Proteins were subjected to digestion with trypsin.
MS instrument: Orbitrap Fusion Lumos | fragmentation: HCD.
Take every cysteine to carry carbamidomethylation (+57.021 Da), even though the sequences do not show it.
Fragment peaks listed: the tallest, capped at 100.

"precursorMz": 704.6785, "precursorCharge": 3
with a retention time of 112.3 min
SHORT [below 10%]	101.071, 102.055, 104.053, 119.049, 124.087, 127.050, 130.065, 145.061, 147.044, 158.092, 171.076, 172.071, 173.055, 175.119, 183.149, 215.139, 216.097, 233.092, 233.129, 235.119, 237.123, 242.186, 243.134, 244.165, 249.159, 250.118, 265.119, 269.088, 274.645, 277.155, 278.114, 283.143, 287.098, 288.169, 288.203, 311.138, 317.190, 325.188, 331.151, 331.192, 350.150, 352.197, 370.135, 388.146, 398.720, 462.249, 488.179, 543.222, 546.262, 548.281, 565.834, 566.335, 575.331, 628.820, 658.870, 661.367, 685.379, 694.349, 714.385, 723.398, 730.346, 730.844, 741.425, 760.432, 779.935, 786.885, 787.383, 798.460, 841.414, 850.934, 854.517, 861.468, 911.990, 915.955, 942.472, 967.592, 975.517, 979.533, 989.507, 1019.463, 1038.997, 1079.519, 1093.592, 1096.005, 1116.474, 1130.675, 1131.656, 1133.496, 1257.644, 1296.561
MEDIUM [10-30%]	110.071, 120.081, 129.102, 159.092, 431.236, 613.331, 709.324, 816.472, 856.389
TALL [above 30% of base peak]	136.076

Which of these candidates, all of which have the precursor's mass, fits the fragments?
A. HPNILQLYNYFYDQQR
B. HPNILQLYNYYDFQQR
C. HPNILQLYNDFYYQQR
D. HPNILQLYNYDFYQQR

It's A: HPNILQLYNYFYDQQR.

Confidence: confident
Ion assignments:
| m/z | ion |
|---|---|
| 175.119 | y(1) +R |
| 431.236 | y(3) +QQ |
| 546.262 | y(4) +D |
| 709.324 | y(5) +Y |
| 856.389 | y(6) +F |
| 1019.463 | y(7) +Y |
| 1133.496 | y(8) +N |
| 1296.561 | y(9) +Y |
| 235.119 | b(2) +HP |
| 462.249 | b(4) +NI |
| 575.331 | b(5) +L |
| 288.169 | b(5)^2 |
| 352.197 | b(6)^2 +Q |
| 816.472 | b(7) +L |
| 979.533 | b(8) +Y |
| 1093.592 | b(9) +N |
| 628.820 | b(10)^2 +Y |
| 841.414 | b(13)^2 +FYD |
| 158.092 | y(1)-NH3 |
| 265.119 | y(4)-NH3^2 |
| 1116.474 | y(8)-NH3 |
| 331.151 | b(3)-H2O |
| 685.379 | b(6)-H2O |
| 798.460 | b(7)-H2O |
| 249.159 | internal LY-CO |
| 250.118 | internal YN-CO |
| 277.155 | internal LY |
| 278.114 | internal YN |
| 283.143 | internal YF-CO |
| 311.138 | internal YF |
| 325.188 | internal PNI |
| 101.071 | imm. Q |
| 110.071 | imm. H |
| 120.081 | imm. F |
| 136.076 | imm. Y |